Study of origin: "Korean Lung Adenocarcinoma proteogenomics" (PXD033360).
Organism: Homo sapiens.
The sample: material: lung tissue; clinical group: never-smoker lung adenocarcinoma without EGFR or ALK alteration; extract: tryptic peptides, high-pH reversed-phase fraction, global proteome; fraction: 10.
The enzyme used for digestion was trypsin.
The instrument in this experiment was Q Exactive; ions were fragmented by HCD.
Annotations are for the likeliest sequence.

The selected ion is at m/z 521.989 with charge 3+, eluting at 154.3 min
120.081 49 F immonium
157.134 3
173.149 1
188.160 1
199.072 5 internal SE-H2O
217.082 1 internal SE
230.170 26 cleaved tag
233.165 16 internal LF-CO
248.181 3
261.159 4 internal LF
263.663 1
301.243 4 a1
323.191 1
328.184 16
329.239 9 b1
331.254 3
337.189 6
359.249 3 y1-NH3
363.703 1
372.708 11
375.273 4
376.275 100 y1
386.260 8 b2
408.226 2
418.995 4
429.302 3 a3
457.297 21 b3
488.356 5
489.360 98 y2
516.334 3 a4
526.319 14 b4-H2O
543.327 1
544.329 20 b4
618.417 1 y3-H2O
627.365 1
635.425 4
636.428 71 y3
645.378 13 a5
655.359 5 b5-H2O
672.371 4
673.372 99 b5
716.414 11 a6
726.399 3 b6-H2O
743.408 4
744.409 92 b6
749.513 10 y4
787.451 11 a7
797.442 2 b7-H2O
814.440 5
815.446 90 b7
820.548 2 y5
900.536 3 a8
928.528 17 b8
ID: [TMT6plex]-VGASEAALFLK[TMT6plex]
Confidence: secure
PTMs: a TMT 6/10/11-plex tag on the N-terminus and a TMT 6/10/11-plex tag on K11 | Monoisotopic mass: 1562.9438 Da | Explained intensity: 91% | From protein: Epidermal growth factor receptor substrate 15-like 1 (EPS15L1, Q9UBC2) | Protein positions: 34-44 | Species: Homo sapiens | Observed mass: 1562.945 Da | Order taken from the database: none